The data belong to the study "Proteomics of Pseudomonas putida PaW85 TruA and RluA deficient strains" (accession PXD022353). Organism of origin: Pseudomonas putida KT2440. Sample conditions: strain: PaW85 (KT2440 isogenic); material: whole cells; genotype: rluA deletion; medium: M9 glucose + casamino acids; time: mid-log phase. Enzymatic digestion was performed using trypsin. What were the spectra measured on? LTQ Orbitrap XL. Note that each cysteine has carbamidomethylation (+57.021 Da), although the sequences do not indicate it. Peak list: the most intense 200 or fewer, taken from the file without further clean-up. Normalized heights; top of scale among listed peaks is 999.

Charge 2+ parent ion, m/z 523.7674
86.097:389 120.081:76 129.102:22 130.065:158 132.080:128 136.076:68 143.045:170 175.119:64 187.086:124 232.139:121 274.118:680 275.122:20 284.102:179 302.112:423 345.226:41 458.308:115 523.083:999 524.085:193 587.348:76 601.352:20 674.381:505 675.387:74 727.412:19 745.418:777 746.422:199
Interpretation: DWASELIGR
Conf.: 99%
Calculated monoisotopic mass: 1045.5193 Da | Share of listed intensity explained: 65% | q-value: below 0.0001 | Neutral mass: 1045.520 Da | Stretches of unproven order: D1-W2
Peaks accounted for: 745.418 [y7], 274.118 [a2], 674.381 [y6], 302.112 [b2], 86.097 [imm. L/I], 746.422 [y7 isotope], 284.102 [b2-H2O], 232.139 [y2], 458.308 [y4], 587.348 [y5], 675.387 [y6 isotope], 175.119 [y1], 345.226 [y3], 275.122 [a2 isotope], 727.412 [y7-H2O]